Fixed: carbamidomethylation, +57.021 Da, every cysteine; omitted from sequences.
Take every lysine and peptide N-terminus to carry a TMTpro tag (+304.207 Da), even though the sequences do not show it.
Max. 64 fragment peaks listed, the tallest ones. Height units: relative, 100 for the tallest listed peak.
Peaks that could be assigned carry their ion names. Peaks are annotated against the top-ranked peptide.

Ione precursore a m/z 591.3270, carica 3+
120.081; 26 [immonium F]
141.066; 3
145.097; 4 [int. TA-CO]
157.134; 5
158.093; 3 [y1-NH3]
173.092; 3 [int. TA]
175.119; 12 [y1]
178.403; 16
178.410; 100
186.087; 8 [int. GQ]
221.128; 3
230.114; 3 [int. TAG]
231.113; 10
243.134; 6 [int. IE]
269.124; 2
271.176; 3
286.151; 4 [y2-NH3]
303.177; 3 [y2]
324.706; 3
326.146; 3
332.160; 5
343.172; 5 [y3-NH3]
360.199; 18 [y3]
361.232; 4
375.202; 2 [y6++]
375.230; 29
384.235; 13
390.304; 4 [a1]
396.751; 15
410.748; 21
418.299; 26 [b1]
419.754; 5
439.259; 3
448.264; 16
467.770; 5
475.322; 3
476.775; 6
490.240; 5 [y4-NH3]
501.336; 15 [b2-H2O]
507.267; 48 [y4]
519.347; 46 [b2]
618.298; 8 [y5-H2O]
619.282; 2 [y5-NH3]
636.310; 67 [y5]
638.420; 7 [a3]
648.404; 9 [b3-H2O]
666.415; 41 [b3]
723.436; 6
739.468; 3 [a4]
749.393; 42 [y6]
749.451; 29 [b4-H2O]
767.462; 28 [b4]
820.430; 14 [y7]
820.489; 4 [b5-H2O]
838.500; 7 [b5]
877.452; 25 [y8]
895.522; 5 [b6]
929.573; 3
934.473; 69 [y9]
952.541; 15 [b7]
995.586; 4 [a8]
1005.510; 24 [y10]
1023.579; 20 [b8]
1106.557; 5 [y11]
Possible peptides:
- LTFTAGGAIEFGQR (0.99)
Mods: only the fixed ones
Elemental formula: C74[13C]7H127N19[15N]2O23
Monoisotopic mass: 1770.9589 Da
Error: +0.1 ppm
Matched intensity: 70%
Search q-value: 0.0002
Protein: WW domain-binding protein 2 (WBP2, Q969T9)
Position in protein: 112-125
Protein's organism: Homo sapiens
Measured neutral mass: 1770.959 Da
Stretches of unproven order: none

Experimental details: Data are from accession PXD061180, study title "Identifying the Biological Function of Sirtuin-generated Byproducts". Sample: Homo sapiens. Conditions of this sample: strain: HCT116; material: cell lysate; extract: soluble fraction after 48-58 °C heat gradient; multiplexed treatments: water control, O-acetyl-ADP-ribose, ADP-ribose, nicotinamide, NAD, AMP (1 mM each). Peptides were generated by digestion with trypsin. Acquisition details: instrument Orbitrap Fusion Lumos, fragmentation HCD.